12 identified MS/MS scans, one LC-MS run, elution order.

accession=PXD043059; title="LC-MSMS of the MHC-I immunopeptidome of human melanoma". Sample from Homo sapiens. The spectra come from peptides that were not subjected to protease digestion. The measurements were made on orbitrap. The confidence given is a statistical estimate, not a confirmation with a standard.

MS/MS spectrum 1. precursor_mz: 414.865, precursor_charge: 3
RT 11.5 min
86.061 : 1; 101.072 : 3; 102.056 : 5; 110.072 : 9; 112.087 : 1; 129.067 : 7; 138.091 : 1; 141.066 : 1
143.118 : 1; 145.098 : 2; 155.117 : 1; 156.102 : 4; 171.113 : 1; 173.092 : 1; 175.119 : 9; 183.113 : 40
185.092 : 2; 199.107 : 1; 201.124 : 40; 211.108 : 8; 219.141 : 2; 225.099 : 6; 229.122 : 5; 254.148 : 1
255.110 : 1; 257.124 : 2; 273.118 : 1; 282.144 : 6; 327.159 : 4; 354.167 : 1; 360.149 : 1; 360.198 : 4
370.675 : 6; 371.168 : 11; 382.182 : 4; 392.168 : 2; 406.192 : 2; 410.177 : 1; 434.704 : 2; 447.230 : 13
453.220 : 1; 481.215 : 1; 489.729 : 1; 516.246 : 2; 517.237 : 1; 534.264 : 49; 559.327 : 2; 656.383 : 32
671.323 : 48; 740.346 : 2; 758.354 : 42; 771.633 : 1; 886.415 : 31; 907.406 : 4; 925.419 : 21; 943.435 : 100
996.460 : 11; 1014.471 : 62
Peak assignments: 175.119 is y1, 360.198 is y3, 447.230 is y4, 534.264 is y5, 671.323 is y6, 758.354 is y7, 886.415 is y9, 943.435 is y10, 1014.471 is y11, 517.237 is y5-17, 327.159 is y6-18(2+), 740.346 is y7-18, 370.675 is y7-18(2+), 371.168 is y7-17(2+), 406.192 is y8-18(2+), 434.704 is y9-18(2+), 925.419 is y10-18, 996.460 is y11-18, 211.108 is b2-18, 282.144 is b3-18, 102.056 is a1, 201.124 is a2, 129.067 is int(AG), 143.118 is int(VA-28), 171.113 is int(VA), 225.099 is int(SH), 255.110 is int(SGQ-18), 257.124 is int(AGGA), 273.118 is int(SGQ), 360.149 is int(SSGQ), 101.072 is imm Q, 110.072 is imm H, 112.087 is imm R-17
Proposed peptide: EVAGGASHSSGQR
Certainty: 0.99
Not ruled out: none close
Formula: C48H79N19O20
Matched intensity: 82%
Protein match: Synemin (SYNM, O15061)
Residues: 1081-1093

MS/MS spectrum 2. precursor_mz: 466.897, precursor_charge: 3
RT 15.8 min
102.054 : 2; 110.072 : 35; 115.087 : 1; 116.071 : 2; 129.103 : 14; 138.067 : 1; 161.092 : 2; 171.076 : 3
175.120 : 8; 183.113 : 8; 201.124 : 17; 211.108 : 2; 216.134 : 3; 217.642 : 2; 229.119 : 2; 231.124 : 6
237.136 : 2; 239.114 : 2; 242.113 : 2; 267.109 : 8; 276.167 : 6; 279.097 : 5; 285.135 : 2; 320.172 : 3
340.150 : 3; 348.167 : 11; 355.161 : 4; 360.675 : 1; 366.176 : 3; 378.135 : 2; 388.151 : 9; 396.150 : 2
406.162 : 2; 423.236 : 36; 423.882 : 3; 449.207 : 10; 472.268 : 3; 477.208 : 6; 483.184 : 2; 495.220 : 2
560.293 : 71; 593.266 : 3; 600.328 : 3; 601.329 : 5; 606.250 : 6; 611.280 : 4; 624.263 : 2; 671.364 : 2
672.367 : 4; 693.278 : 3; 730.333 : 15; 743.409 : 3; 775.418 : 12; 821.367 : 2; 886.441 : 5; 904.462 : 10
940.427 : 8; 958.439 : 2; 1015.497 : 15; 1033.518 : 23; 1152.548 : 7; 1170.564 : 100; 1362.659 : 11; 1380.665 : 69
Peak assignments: 175.120 is y1, 276.167 is y2, 423.236 is y3, 560.293 is y4, 775.418 is y6, 904.462 is y7, 1033.518 is y8, 1170.564 is y9, 423.882 is y10(3+), 229.119 is b2, 366.176 is b3, 495.220 is b4, 624.263 is b5, 671.364 is y5-17, 886.441 is y7-18, 1015.497 is y8-18, 1152.548 is y9-18, 211.108 is b2-18, 348.167 is b3-18, 477.208 is b4-18, 606.250 is b5-18, 693.278 is b6-18, 958.439 is b8-18, 102.054 is a1, 201.124 is a2, 216.134 is int(SK), 237.136 is int(VH), 239.114 is int(HE-28), 267.109 is int(HE), 285.135 is int(HF), 396.150 is int(HEE), 483.184 is int(HEES), 110.072 is imm H
Proposed peptide: EVHEESKHFTR
Certainty: 0.99
Not ruled out: none close
Formula: C60H91N19O20
Matched intensity: 66%
Protein match: Phosphatase and actin regulator 4 (PHACTR4, Q8IZ21)
Residues: 688-698

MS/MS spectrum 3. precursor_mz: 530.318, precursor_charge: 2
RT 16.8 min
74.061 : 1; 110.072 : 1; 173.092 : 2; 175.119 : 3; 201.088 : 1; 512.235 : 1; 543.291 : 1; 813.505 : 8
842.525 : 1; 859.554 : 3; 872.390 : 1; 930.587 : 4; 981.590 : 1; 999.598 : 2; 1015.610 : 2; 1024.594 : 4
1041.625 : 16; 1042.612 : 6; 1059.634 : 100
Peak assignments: 175.119 is y1, 859.554 is y7, 930.587 is y8, 201.088 is b2, 842.525 is y7-17, 173.092 is a2, 74.061 is imm T
Proposed peptide: EATSIKRVR
Certainty: 0.90
Not ruled out: none close
Formula: C44H82N16O14
Matched intensity: 10%
Protein match: Queuine tRNA-ribosyltransferase accessory subunit 2 (QTRT2, Q9H974)
Residues: 153-161

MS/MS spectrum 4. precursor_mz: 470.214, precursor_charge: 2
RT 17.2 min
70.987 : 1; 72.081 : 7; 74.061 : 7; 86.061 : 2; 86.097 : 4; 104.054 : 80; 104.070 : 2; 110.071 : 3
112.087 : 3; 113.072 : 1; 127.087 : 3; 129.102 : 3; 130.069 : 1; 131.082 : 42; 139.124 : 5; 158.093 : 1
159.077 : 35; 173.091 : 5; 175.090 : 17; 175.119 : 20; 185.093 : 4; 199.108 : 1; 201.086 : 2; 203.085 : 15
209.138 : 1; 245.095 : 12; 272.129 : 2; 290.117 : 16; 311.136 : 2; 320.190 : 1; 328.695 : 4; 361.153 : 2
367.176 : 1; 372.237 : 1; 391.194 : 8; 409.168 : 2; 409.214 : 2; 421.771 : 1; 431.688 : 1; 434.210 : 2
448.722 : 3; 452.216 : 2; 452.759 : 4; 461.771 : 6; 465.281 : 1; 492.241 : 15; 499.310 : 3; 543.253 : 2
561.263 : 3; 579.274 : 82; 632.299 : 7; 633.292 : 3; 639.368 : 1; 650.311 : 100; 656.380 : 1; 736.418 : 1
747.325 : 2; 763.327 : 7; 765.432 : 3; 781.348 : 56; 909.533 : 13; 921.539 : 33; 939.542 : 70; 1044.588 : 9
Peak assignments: 175.119 is y1, 391.194 is y3, 492.241 is y4, 579.274 is y5, 650.311 is y6, 781.348 is y7, 159.077 is b2, 290.117 is b3, 361.153 is b4, 158.093 is y1-17, 561.263 is y5-18, 632.299 is y6-18, 131.082 is a2, 175.090 is int(AM-28), 203.085 is int(AM), 74.061 is imm T, 104.054 is imm M, 112.087 is imm R-17
Proposed peptide: SAMASTSER
Certainty: 0.99
Not ruled out: none close
Formula: C35H62N12O16S
Matched intensity: 67%
Protein match: Probable E3 ubiquitin-protein ligase HERC1 (HERC1, Q15751)
Residues: 3240-3248

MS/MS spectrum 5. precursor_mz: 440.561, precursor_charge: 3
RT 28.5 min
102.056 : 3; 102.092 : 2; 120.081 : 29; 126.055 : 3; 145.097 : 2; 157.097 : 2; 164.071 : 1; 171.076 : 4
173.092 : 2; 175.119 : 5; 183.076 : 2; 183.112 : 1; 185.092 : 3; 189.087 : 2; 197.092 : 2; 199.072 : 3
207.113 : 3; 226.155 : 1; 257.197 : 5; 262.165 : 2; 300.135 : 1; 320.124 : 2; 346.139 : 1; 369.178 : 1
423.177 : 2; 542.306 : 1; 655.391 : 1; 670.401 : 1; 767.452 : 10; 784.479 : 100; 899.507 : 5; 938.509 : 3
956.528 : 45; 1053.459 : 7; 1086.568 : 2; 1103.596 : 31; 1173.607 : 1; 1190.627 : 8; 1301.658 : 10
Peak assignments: 175.119 is y1, 784.479 is y6, 899.507 is y7, 956.528 is y8, 1103.596 is y9, 1190.627 is y10, 542.306 is y4-17, 670.401 is y5-17, 767.452 is y6-17, 938.509 is y8-18, 1086.568 is y9-17, 1173.607 is y10-17, 199.072 is b2-18, 346.139 is b3-18, 102.056 is a1, 189.087 is a2, 226.155 is int(PK), 320.124 is int(FGD), 120.081 is imm F
Proposed peptide: ESFGDPKERVR
Certainty: 0.99
Not ruled out: none close
Formula: C56H90N18O19
Matched intensity: 82%
Protein match: Alpha-1,3-mannosyl-glycoprotein 4-beta-N-acetylglucosaminyltransferase B (MGAT4B, Q9UQ53)
Residues: 230-240

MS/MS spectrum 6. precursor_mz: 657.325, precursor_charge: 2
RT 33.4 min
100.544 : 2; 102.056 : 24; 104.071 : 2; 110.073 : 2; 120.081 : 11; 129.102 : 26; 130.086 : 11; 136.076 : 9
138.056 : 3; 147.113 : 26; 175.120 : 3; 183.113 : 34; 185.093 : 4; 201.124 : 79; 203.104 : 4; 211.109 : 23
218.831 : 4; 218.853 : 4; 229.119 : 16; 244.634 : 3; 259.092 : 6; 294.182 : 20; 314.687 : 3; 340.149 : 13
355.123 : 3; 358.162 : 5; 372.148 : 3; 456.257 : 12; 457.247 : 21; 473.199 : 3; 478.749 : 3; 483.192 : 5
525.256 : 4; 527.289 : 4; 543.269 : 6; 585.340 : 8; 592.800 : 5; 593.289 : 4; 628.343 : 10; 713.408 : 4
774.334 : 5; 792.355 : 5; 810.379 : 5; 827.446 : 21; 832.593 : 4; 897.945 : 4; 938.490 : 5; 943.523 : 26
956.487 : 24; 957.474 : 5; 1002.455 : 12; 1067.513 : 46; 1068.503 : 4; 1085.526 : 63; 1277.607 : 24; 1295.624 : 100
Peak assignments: 147.113 is y1, 294.182 is y2, 457.247 is y3, 585.340 is y4, 713.408 is y5, 827.446 is y6, 956.487 is y7, 478.749 is y7(2+), 1085.526 is y8, 543.269 is y8(2+), 592.800 is y9(2+), 229.119 is b2, 358.162 is b3, 129.102 is y1-18, 130.086 is y1-17, 938.490 is y7-18, 1067.513 is y8-18, 1068.503 is y8-17, 211.109 is b2-18, 340.149 is b3-18, 1002.455 is b8-18, 102.056 is a1, 201.124 is a2, 259.092 is int(EE), 120.081 is imm F, 136.076 is imm Y
Proposed peptide: EVEENQKYFK
Certainty: 0.99
Not ruled out: none close
Formula: C59H88N14O20
Matched intensity: 63%
Protein match: UDP-glucose:glycoprotein glucosyltransferase 1 (UGGT1, Q9NYU2)
Residues: 372-381

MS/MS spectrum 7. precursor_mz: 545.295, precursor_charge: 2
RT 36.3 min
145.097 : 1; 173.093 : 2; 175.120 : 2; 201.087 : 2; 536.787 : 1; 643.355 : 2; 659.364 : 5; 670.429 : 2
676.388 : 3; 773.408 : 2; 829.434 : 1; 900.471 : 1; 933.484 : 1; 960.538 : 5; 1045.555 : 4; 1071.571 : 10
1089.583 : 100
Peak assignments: 175.120 is y1, 173.093 is b2, 643.355 is y5-17, 829.434 is y6-17, 900.471 is y7-17, 145.097 is a2, 536.787 is precursor-17(2+), 1089.583 is precursor
Proposed peptide: TAAWIERSR
Certainty: 0.90
Not ruled out: none close
Formula: C47H76N16O14
Matched intensity: 77%
Protein match: U4/U6.U5 tri-snRNP-associated protein 1 (SART1, O43290)
Residues: 200-208

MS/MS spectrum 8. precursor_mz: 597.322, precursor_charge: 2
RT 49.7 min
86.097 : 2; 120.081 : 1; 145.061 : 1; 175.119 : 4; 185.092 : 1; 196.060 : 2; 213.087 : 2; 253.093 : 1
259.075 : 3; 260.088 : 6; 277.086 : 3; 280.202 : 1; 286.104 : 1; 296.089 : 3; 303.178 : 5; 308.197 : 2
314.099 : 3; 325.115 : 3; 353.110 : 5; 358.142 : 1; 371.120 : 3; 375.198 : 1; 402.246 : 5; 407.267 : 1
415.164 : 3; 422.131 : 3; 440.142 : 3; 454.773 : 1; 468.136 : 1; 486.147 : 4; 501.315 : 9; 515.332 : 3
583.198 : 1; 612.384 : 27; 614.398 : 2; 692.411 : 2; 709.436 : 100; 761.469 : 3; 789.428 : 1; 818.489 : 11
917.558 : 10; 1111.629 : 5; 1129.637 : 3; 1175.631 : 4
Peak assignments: 175.119 is y1, 501.315 is y4, 614.398 is y5, 761.469 is y6, 818.489 is y7, 917.558 is y8, 277.086 is b2, 213.087 is b2-64, 259.075 is b2-18, 358.142 is b3-18, 415.164 is b4-18, 86.097 is imm L/I, 120.081 is imm F
Proposed peptide: EM(ox)VGFLPKTR
Certainty: 0.99
Not ruled out: none close
Formula: C53H88N14O15S
Matched intensity: 21%
Protein match: Unconventional myosin-IXa (MYO9A, B2RTY4)
Residues: 407-416

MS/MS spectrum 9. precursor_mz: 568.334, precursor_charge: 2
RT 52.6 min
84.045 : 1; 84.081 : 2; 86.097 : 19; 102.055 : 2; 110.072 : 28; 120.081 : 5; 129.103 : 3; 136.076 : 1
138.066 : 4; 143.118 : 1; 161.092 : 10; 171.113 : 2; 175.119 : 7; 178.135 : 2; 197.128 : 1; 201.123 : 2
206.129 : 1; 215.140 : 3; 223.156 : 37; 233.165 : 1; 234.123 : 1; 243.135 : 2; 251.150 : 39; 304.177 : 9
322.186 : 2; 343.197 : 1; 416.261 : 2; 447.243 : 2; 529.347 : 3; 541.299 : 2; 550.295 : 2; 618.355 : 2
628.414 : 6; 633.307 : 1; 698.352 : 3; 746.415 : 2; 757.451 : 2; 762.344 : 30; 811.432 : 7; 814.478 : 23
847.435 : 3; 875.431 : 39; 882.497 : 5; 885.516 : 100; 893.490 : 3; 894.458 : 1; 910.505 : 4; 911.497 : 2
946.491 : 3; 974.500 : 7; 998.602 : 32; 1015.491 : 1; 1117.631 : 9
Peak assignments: 175.119 is y1, 416.261 is y4, 529.347 is y5, 628.414 is y6, 757.451 is y7, 814.478 is y8, 885.516 is y9, 998.602 is y10, 251.150 is b2, 322.186 is b3, 304.177 is b3-18, 223.156 is a2, 143.118 is int(AV-28), 171.113 is int(AV), 84.045 is imm E-18, 86.097 is imm L/I, 102.055 is imm E, 110.072 is imm H
Proposed peptide: HLAGEVLAVAR
Certainty: 0.99
Not ruled out: none close
Formula: C50H86N16O14
Matched intensity: 66%
Protein match: UPF0739 protein C1orf74 (C1orf74, Q96LT6)
Residues: 38-48

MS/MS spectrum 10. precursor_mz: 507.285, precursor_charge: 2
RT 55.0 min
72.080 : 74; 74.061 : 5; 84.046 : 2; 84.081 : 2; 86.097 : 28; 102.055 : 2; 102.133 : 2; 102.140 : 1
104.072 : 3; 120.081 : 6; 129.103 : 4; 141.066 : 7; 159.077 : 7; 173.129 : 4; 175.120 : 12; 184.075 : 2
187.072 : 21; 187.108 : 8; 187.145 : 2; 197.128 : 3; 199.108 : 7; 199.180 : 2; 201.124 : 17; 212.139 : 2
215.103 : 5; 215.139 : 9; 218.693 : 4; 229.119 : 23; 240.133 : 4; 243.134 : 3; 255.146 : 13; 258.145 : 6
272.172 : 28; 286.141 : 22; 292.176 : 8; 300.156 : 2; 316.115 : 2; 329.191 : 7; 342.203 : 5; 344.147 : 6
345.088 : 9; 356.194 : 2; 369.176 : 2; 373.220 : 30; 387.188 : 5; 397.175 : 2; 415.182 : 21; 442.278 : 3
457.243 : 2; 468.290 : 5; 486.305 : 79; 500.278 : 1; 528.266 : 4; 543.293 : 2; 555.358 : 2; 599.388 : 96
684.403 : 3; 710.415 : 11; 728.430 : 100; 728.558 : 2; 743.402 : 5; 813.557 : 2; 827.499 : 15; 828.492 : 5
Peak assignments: 175.120 is y1, 272.172 is y2, 373.220 is y3, 486.305 is y4, 599.388 is y5, 728.430 is y6, 827.499 is y7, 187.072 is b2, 286.141 is b3, 415.182 is b4, 528.266 is b5, 255.146 is y2-17, 356.194 is y3-17, 468.290 is y4-18, 710.415 is y6-18, 397.175 is b4-18, 159.077 is a2, 258.145 is a3, 387.188 is a4, 187.108 is int(DV-28), 187.145 is int(IT-28), 197.128 is int(IT-18), 199.108 is int(TP), 201.124 is int(VE-28), 215.103 is int(DV), 215.139 is int(IT), 229.119 is int(VE), 243.134 is int(EI), 342.203 is int(VEI), 344.147 is int(DVE), 72.080 is imm V, 74.061 is imm T, 84.046 is imm E-18, 86.097 is imm L/I, 102.055 is imm E
Proposed peptide: ADVEIITPR
Certainty: 0.99
Not ruled out: none close
Formula: C44H76N12O15
Matched intensity: 87%
Protein match: Phospholipid phosphatase-related protein type 4 (PLPPR4, Q7Z2D5)
Residues: 394-402

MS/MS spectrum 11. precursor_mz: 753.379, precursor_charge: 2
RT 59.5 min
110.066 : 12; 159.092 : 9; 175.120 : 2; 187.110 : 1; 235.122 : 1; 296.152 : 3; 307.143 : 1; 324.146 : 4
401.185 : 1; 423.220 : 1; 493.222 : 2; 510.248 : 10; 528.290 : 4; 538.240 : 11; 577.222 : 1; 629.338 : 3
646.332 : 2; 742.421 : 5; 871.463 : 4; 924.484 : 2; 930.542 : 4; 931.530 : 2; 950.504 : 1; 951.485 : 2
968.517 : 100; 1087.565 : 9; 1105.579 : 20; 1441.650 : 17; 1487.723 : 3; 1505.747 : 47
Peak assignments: 175.120 is y1, 528.290 is y4, 629.338 is y5, 742.421 is y6, 871.463 is y7, 968.517 is y8, 1105.579 is y9, 646.332 is y10(2+), 401.185 is b3, 538.240 is b4, 950.504 is y8-18, 951.485 is y8-17, 1087.565 is y9-18, 187.110 is a2, 510.248 is a4, 1505.747 is precursor, 235.122 is int(HP), 296.152 is int(WH-28), 324.146 is int(WH), 159.092 is imm W
Proposed peptide: DVWHPELTPQQR
Certainty: 0.99
Not ruled out: none close
Formula: C67H100N20O20
Matched intensity: 84%
Protein match: Aspartyl/asparaginyl beta-hydroxylase (ASPH, Q12797)
Residues: 741-752

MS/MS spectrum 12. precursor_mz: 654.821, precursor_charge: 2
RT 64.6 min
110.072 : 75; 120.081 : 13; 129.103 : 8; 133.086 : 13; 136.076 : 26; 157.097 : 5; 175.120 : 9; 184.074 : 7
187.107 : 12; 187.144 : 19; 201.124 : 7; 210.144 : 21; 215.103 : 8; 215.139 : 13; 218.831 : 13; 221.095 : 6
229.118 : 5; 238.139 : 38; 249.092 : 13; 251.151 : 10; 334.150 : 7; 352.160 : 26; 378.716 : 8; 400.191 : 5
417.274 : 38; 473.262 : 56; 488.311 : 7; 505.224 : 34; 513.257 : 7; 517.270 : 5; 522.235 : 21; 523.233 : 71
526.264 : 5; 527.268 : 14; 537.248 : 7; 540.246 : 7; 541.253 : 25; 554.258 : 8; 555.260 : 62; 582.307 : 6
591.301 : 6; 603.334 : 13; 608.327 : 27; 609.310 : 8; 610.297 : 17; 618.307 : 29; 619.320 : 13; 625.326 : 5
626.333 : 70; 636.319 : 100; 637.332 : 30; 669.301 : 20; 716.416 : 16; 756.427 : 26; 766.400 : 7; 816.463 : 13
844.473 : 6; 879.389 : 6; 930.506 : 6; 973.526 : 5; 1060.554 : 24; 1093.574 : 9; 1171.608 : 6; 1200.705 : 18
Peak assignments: 488.311 is y4, 603.334 is y5, 716.416 is y6, 844.473 is y7, 973.526 is y8, 1060.554 is y9, 249.092 is b2, 129.103 is y1-18, 221.095 is a2
Proposed peptide: M(ox)TSEQLDDILK
Certainty: 0.90
Not ruled out: none close
Formula: C54H93N13O22S
Matched intensity: 8%
Protein match: Sodium/potassium-transporting ATPase subunit alpha-1 (ATP1A1, P05023)
Residues: 673-683